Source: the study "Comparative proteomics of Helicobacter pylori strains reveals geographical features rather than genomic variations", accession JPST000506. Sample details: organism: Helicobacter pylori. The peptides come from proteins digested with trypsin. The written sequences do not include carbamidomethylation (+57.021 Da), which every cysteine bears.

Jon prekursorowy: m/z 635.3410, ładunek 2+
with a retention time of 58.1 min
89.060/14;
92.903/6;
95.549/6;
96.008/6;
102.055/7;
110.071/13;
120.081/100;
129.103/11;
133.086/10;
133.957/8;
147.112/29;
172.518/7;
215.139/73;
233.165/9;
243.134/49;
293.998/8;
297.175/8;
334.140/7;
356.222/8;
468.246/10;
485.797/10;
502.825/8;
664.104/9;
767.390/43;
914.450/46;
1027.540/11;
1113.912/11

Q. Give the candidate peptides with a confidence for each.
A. ELLFGELSSFK
P(correct): 99%

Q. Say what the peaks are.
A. a1 102.055; imm. F 120.081; y1-H2O 129.103; y1 147.112; a2 215.139; b2 243.134; FGE internal 334.140; b3 356.222; y4 468.246; y7 767.390; y8 914.450; y9 1027.540